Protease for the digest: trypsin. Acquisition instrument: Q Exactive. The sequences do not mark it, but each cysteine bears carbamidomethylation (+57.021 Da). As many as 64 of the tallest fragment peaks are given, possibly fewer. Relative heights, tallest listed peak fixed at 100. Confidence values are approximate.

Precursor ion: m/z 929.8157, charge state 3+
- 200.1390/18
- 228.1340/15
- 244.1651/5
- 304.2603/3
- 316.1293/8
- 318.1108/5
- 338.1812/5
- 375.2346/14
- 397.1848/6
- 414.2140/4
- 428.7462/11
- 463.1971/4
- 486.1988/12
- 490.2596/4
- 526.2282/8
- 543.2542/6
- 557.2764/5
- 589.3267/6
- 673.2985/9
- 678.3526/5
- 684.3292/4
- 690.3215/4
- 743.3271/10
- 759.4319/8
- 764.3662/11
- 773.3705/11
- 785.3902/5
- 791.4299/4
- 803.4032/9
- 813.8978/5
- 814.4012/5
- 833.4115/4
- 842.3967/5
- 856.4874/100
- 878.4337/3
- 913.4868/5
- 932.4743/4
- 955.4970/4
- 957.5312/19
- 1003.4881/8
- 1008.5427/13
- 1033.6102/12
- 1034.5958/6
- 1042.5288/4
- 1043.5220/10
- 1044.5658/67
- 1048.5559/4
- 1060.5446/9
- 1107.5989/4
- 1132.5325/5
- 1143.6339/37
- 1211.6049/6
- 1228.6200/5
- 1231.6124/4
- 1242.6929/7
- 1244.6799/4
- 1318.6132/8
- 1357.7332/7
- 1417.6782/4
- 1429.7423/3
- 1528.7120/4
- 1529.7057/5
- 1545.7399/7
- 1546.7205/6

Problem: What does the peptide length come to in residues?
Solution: 25 residues in total.

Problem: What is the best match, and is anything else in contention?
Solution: QVWEFLKEPAMADVVSTPGLVDSIR (prob. 0.99)

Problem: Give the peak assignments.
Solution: 375.23 [y3] | 490.26 [y4] | 589.33 [y5] | 759.43 [y7] | 856.49 [y8] | 428.75 [y8^2] | 957.53 [y9] | 1044.57 [y10] | 1143.63 [y11] | 1242.69 [y12] | 1357.73 [y13] | 228.13 [b2] | 414.21 [b3] | 543.25 [b4] | 690.32 [b5] | 803.40 [b6] | 1060.54 [b8] | 1228.62 [b10] | 1545.74 [b13] | 773.37 [b13^2] | 1043.52 [b19^2] | 397.18 [b3-NH3] | 526.23 [b4-NH3] | 673.30 [b5-NH3] | 785.39 [b6-H2O] | 913.49 [b7-H2O] | 1042.53 [b8-H2O] | 1211.60 [b10-NH3] | 1528.71 [b13-NH3] | 764.37 [b13-H2O^2] | 813.90 [b14-H2O^2] | 814.40 [b14-NH3^2] | 200.14 [a2] | 316.13 [internal WE] | 318.11 [internal MAD] | 463.20 [internal WEF] | 486.20 [internal PAMAD] | 1529.71 [b13-NH3 isotope]

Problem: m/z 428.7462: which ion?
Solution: The peak at m/z 428.7462 is assigned to y8^2, which represents the last 8 residues (PGLVDSIR), charge 2+.

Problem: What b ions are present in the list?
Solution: b2, b3, b4, b5, b6, b8, b10, b13 and b19.

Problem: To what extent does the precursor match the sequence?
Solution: Theoretical m/z = 929.8177, thus error = -2.2 ppm.

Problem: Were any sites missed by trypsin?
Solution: The missed-cleavage count is 1, with no cut after K7.